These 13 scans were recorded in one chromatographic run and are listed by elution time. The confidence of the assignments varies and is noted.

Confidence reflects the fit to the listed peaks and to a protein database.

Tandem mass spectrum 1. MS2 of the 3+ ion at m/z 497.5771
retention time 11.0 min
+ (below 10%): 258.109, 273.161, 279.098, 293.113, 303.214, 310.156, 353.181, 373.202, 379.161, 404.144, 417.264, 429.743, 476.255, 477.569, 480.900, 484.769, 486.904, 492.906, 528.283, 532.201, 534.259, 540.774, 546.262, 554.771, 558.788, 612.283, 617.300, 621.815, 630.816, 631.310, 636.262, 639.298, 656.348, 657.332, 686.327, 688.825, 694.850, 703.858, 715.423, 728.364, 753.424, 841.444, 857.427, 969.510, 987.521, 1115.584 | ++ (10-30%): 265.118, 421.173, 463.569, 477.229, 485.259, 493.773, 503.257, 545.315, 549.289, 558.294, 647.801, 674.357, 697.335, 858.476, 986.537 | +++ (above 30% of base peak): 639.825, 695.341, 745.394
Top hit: PVADNHK[Biotin]GAAER
Chance of being right: 40%
Neutral mass: 1489.709 Da
Assignments:
503.257,y5
554.771,y8^2
612.283,y9^2
647.801,y10^2
688.825,y11-NH3^2
697.335,y11^2
857.427,y6

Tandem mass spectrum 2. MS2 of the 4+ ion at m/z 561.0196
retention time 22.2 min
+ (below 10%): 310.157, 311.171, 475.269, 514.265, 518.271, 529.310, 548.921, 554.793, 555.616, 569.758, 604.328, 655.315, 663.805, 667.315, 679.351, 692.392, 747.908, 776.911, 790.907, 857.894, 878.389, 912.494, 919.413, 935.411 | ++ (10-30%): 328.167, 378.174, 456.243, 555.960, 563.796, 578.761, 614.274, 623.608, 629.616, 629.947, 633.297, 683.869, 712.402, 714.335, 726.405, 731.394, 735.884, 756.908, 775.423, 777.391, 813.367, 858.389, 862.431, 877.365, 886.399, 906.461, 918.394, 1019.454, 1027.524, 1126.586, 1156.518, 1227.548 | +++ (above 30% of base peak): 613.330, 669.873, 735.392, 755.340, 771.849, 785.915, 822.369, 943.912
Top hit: GALLN[Deamidated]GATDTVAHTYPHC[Carbamidomethyl]WR
Chance of being right: 90%
Bonds covered: 13 of 19
From protein: Isoleucine--tRNA ligase (ileS, A0AAE6FV03)
Species: Myxococcus xanthus
Neutral mass: 2240.049 Da
Order not fixed by the main ion series: G1-L3, P16-R20
Assignments:
378.174,y5^2
569.758,y8-H2O^2
578.761,y8^2
614.274,y9^2
629.616,y16^3
629.947,y16^3 M+1
663.805,y10^2
667.315,y17^3
714.335,y11^2
755.340,y5
771.849,y12^2
813.367,y13-H2O^2
822.369,y13^2
857.894,y14^2
858.389,y14^2 M+1
886.399,y15^2
918.394,y6
935.411,y16-NH3^2
943.912,y16^2
1019.454,y7
1156.518,y8
1227.548,y9

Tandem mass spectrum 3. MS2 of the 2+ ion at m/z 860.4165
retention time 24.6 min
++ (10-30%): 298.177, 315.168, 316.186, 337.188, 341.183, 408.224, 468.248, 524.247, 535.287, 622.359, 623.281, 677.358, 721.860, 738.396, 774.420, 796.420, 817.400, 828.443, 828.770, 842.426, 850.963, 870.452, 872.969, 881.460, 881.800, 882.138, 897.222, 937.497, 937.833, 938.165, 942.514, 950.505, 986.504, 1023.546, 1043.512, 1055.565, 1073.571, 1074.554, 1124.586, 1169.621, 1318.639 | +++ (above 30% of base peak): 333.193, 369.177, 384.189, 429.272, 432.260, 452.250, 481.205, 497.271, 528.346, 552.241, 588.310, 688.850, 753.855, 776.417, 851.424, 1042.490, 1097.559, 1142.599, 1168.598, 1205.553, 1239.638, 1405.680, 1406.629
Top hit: EDVHAAFEQAGLTGFK
Chance of being right: 98%
Bonds covered: 8 of 15
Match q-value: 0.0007
From protein: Immunity MXAN-0049 protein domain-containing protein (HNV28_30930, A0A7Y4INT7)
Species: Myxococcus xanthus
Neutral mass: 1718.818 Da
Order not fixed by the main ion series: E1-D2, E8-A10, G11-L12, T13-K16
Assignments:
333.193,y3-H2O
452.250,y4
481.205,b4
524.247,a5
552.241,b5
622.359,y6
623.281,b6
688.850,y13^2
738.396,y14^2
851.424,prec-H2O^2
950.505,y9
1097.559,y10
1168.598,y11
1239.638,y12
Probably co-isolated: SNISLYGDTAMVSAYK [z=2] - b3 315.168, y4 468.248, y10 1042.490, y11 1205.553, y12 1318.639

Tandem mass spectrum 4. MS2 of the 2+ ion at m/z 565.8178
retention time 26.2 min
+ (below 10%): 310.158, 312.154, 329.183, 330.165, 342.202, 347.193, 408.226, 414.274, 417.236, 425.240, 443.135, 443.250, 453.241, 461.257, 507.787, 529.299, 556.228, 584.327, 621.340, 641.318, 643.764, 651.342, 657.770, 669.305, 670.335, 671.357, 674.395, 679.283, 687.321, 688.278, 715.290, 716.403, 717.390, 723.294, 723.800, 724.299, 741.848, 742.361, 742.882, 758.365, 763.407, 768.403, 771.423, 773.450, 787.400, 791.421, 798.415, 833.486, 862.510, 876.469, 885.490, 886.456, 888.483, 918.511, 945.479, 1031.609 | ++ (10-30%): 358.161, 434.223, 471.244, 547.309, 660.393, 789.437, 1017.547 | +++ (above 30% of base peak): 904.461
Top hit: LLDEILSEAK
Chance of being right: 99%
Bonds covered: 7 of 9
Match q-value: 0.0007
Neutral mass: 1129.621 Da
Order not fixed by the main ion series: E8-K10
Assignments:
329.183,y3-H2O
330.165,y3-NH3
342.202,b3
347.193,y3
358.161,int(LDE)
434.223,y4
443.250,a4
471.244,b4
529.299,y5-H2O
547.309,y5
584.327,b5
660.393,y6
771.423,y7-H2O
789.437,y7
886.456,y8-H2O
904.461,y8
1017.547,y9

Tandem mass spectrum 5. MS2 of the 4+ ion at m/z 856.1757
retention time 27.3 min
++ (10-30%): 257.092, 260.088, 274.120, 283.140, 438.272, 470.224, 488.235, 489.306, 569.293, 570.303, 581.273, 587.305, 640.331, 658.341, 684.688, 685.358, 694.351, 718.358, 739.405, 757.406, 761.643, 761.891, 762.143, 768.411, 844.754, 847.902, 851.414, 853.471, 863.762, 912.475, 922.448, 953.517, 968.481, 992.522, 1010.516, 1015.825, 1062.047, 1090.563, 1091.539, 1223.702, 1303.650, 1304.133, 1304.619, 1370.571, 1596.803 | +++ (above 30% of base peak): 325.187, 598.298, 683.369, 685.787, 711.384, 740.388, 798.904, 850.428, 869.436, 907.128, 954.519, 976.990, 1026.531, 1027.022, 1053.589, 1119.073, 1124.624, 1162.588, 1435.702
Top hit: WSPNIIGPQSGGAVENLPLHQYEAM[Carbamidomethyl]GEIQTK
Chance of being right: 30%
Neutral mass: 3420.674 Da
Assignments:
274.120,b2
489.306,y4
570.303,a5
581.273,b5-NH3
598.298,b5
658.341,y6-NH3
694.351,b6-NH3
711.384,b6
768.411,b7
851.414,y14^2
1162.588,y21-H2O^2

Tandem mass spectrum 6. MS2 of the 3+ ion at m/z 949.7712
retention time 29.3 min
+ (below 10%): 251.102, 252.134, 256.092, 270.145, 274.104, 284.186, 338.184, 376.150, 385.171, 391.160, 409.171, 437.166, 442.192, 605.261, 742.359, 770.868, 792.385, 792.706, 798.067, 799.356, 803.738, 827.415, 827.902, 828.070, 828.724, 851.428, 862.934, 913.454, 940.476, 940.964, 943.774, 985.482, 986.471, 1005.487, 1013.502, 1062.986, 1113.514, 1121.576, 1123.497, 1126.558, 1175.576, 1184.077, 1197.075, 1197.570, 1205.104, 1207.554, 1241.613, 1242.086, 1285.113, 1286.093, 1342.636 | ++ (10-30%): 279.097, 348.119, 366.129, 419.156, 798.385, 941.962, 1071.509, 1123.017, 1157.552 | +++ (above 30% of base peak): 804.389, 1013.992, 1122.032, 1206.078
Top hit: YN[Deamidated]C[Carbamidomethyl]KGPNWAPVSAC[Carbamidomethyl]ATSAHAIGEAWK
Chance of being right: 40%
Neutral mass: 2846.292 Da
Assignments:
251.102,a2
279.097,b2
409.171,b7-H2O^2
803.738,y23^3
943.774,prec-H2O^3
1205.104,y23^2
1241.613,y12
1285.113,y24^2
1342.636,y25^2

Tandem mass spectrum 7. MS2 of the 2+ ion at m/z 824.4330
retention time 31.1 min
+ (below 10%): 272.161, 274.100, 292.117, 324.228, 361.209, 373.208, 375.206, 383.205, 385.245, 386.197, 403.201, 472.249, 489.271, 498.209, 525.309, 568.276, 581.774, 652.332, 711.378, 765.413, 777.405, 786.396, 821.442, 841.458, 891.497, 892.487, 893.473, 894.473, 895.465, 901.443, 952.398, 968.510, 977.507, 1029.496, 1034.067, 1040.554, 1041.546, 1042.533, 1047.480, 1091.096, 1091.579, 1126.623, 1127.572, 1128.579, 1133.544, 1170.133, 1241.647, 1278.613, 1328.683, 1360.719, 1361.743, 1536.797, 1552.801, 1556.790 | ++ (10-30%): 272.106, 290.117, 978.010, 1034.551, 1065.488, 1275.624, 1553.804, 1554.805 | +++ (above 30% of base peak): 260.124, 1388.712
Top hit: VMGGVLGGTVFKEK[Biotin]
Chance of being right: 30%
Not ruled out: VMGGVLGGTVFK[Biotin]EK, 5%
The doubt is over which residue is modified.
Neutral mass: 1646.851 Da
Assignments for the first candidate:
777.405,y4
977.507,y6
1034.551,y7
1360.719,y11

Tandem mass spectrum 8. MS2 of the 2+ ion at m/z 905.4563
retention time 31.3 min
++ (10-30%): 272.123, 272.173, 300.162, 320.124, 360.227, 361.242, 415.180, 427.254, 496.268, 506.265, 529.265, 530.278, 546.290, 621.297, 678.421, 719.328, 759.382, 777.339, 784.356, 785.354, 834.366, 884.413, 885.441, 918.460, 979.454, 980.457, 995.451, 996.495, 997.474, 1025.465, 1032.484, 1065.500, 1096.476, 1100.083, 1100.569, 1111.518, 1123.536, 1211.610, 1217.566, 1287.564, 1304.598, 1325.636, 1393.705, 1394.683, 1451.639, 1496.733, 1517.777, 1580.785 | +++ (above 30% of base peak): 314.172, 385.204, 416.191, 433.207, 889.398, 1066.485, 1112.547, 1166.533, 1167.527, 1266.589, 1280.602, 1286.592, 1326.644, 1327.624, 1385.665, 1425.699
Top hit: LAEAVDVDLVYDFPSR at M+1
Chance of being right: 75%
Neutral mass: 1808.898 Da (M+1 peak)
Assignments:
314.172,b3
385.204,b4
506.265,y4
621.297,y5
784.356,y6
785.354,y6 M+1
996.495,y8
1111.518,y9
1325.636,y11
1326.644,y11 M+1

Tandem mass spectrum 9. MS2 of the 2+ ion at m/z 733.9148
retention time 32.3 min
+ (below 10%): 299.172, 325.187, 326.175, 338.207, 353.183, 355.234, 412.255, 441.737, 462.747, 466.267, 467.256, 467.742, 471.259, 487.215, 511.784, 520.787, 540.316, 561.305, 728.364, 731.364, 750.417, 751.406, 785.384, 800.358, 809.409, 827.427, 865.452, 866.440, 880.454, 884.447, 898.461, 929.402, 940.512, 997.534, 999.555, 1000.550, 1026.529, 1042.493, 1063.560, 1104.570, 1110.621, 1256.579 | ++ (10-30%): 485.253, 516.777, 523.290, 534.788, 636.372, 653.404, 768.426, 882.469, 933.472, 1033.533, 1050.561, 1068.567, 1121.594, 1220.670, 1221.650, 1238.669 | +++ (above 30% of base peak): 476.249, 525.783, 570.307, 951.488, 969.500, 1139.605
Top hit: QILGQLDGGSVAVLP
Chance of being right: 99%
Bonds covered: 10 of 14
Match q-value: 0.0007
From protein: Bifunctional ligase/repressor BirA (birA, P06709)
Species: Escherichia coli
Neutral mass: 1465.815 Da
Order not fixed by the main ion series: Q1-L3, L14-P15
Assignments:
299.172,int(LGQ)
338.207,b3-NH3
355.234,b3
412.255,b4
523.290,b5-NH3
540.316,b5
636.372,b6-NH3
653.404,b6
750.417,b7-H2O
751.406,b7-NH3
768.426,b7
882.469,b9
951.488,b10-H2O
969.500,b10
1050.561,b11-H2O
1068.567,b11
1121.594,b12-H2O
1139.605,b12
1220.670,b13-H2O
1221.650,b13-NH3
1238.669,b13

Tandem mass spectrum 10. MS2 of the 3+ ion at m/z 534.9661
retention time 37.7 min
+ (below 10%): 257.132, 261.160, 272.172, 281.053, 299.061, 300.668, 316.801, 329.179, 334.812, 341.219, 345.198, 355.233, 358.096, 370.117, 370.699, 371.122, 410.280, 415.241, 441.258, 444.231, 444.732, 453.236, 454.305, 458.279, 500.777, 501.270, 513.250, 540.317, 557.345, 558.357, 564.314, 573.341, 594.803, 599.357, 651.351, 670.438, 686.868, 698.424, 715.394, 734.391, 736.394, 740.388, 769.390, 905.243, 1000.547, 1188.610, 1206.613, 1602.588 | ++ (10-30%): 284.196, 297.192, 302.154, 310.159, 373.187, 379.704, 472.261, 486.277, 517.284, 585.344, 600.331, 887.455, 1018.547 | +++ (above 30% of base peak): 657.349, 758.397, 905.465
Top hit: VIALGMLFTGK[Biotin]AR
Chance of being right: 90%
Bonds covered: 8 of 12
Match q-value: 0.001
Neutral mass: 1601.876 Da
Order not fixed by the main ion series: V1-A3, K11-R13
Assignments:
261.160,int(LF)
284.196,b3
300.668,y3^2
302.154,int(LGM)
329.179,y4^2
355.233,int(IALG)
370.699,y5-H2O^2
373.187,int(ALGM)
379.704,y5^2
444.231,y6-H2O^2
453.236,y6^2
454.305,b5
500.777,y7-H2O^2
501.270,y7-NH3^2
513.250,int(TGK[Biotin])
557.345,a6
585.344,b6
594.803,y9-H2O^2
600.331,y3
651.351,y10-H2O^2
657.349,y4
686.868,y11-H2O^2
698.424,b7
740.388,y5-H2O
758.397,y5
887.455,y6-H2O
905.465,y6
1000.547,y7-H2O
1018.547,y7
1188.610,y9-H2O
1206.613,y9

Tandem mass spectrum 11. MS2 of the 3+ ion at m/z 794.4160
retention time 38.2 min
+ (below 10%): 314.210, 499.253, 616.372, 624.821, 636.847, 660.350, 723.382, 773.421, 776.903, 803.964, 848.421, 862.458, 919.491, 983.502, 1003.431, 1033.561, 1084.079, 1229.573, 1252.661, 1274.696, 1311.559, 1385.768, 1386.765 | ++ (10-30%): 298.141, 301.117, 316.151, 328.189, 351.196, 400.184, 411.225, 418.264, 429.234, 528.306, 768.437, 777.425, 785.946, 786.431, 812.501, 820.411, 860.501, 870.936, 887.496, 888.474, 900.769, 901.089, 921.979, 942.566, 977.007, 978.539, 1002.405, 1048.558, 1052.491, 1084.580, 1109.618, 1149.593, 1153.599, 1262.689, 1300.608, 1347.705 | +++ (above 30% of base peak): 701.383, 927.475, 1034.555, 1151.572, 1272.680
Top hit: no reliable match
Neutral mass: 2380.226 Da

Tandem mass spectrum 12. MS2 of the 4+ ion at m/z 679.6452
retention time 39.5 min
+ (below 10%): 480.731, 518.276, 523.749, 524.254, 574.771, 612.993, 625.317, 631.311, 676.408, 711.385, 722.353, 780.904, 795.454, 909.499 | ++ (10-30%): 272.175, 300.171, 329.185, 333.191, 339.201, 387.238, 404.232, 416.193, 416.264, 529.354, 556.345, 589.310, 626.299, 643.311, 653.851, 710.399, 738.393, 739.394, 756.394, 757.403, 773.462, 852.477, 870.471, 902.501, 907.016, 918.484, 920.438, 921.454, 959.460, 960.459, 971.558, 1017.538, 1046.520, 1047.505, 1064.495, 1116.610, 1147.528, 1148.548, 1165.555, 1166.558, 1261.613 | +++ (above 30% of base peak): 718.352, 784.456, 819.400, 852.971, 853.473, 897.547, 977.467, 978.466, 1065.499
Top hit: KVGVTAVELLPIQHIVDEPFLIQR at M+1
Chance of being right: 90%
Bonds covered: 11 of 23
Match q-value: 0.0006
Neutral mass: 2714.552 Da (M+1 peak)
Order not fixed by the main ion series: K1-A6, V7-E8, P11-I15, I22-R24
Assignments:
339.201,int(PIQ)
387.238,y6^2
416.264,y3
529.354,y4
556.345,b6
676.408,y5
739.394,y12-NH3^2
773.462,y6
784.456,b8
795.454,y13-H2O^2
852.971,y14^2
853.473,y14^2 M+1
897.547,b9
902.501,y7
907.016,b17^2
909.499,y15^2
971.558,b18^2
1017.538,y8
1116.610,y9

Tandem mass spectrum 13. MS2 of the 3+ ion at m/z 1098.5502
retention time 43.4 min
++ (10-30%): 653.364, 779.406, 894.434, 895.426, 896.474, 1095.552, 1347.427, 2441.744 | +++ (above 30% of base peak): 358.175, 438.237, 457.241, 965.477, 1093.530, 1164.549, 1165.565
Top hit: TQQVPVLFDPQVAASFVSDVAGAADGNAVYQK at M+1
Chance of being right: 60%
Not ruled out: TQQVPVLFDPQ[Deamidated]VAASFVSDVAGAADGNAVYQK, 30%
The extra dalton could be deamidation or an isotope peak.
From protein: TldD/PmbA family protein (HNV28_18750, A0A7Y4MSC8)
Species: Myxococcus xanthus
Neutral mass: 3292.629 Da (M+1 peak)
Assignments for the first candidate:
358.175,b3
438.237,y3
457.241,b4
653.364,b6
779.406,y7
894.434,y8
965.477,y9
1093.530,y11

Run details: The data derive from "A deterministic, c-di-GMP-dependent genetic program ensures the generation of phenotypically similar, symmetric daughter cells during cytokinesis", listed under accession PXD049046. The biological source of the sample is Myxococcus xanthus. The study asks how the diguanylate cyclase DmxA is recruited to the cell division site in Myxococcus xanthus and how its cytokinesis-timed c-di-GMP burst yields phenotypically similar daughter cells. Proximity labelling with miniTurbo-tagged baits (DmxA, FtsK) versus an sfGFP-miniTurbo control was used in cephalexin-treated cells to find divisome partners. Recorded for this sample: material: cells; treatment: biotin 100 µM and cephalexin 35 µg/ml; time: 4 h; medium: 1% CTT liquid medium; extract: streptavidin enrichment of biotinylated proteins, on-bead tryptic digest. Enzymatic digestion was performed using trypsin. The spectra come from Orbitrap Exploris 480, and fragmentation was by HCD.